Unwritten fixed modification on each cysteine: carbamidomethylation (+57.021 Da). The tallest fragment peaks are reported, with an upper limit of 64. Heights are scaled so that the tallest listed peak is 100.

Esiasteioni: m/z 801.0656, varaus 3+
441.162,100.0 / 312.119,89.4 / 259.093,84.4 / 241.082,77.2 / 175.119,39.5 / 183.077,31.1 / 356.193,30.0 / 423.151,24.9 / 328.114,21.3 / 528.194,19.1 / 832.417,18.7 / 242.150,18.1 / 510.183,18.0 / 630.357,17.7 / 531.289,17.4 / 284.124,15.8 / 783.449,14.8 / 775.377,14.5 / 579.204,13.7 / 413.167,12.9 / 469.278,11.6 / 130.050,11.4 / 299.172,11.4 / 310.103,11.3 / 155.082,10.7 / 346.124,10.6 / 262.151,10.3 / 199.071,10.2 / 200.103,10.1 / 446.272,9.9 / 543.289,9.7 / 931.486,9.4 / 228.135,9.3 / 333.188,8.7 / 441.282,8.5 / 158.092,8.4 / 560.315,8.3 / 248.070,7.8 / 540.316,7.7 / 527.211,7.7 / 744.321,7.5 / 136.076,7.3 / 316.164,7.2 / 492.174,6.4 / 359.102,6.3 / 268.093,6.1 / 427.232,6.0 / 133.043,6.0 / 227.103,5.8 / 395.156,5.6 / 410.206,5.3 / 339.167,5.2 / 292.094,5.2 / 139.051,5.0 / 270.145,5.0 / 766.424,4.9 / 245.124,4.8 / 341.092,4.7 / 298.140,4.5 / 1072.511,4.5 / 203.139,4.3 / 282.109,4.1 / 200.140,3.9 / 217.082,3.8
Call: FTFHLEPEAQAAQVSDVPATSR
Assignment confidence: 0.90
Mods: none; Error: +1.7 ppm; Share of listed intensity explained: 15%; Bond coverage: 8 of 21; Protein match: Coiled-coil domain-containing protein 22 (CCDC22, A0A9L0RIZ7); Residues the ladder does not order: F1-E6, P7-A9, Q10-Q13, S15-D16, P18-T20
Matched peaks:
158.092	y1-NH3
175.119	y1
245.124	y2-NH3
262.151	y2
531.289	y5
630.357	y6
775.377	b6
832.417	y8
931.486	y9
1072.511	b9

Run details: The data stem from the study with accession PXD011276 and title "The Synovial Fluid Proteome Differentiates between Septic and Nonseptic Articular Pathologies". Species sampled: Equus caballus. The sample: material: synovial fluid; health: healthy; collection: post mortem, abattoir; extract: ProteoMiner low-abundance protein enrichment, on-bead tryptic digest. The proteins were cleaved with trypsin. Instrument: Q Exactive.